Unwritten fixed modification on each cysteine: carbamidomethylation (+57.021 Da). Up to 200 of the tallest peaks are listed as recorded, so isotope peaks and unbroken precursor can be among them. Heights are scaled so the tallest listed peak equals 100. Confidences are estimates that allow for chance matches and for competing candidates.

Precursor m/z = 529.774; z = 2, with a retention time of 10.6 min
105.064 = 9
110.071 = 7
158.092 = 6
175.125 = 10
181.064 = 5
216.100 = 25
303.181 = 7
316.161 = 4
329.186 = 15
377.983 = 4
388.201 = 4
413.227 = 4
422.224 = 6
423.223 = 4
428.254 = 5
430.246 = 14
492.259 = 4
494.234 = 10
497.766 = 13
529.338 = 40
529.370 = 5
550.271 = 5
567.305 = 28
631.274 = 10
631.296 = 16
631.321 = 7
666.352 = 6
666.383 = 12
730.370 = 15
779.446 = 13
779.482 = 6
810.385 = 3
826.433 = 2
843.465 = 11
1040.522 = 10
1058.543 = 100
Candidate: SQLVHTM(ox)AR
How sure: near certain
Competing matches: none found
Mods: oxidation on M7; Monoisotopic mass: 1057.5339 Da; Backbone bonds with an ion: 6 of 8; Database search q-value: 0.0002
Fragment annotation: 110.071 is immonium H; 158.092 is y1-NH3+; 175.125 is y1+; 216.100 is b2+; 316.161 is y5++; 329.186 is b3+; 413.227 is y7-H2O++; 422.224 is y7++; 428.254 is b4+; 430.246 is y4-CH4SO+; 494.234 is y4+; 567.305 is y5-CH4SO+; 631.296 is y5+; 666.352 is b6+; 666.383 is y6-CH4SO+; 730.370 is y6+; 826.433 is y7-NH3+; 843.465 is y7+; 1058.543 is precursor+

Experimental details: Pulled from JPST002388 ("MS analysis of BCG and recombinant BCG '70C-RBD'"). Recorded for this sample: organism: Mycobacterium bovis BCG; medium: Sauton medium; extract: SDS-PAGE gel band, in-gel trypsin digest. Proteins were subjected to digestion with trypsin. Acquisition instrument: TripleTOF 5600.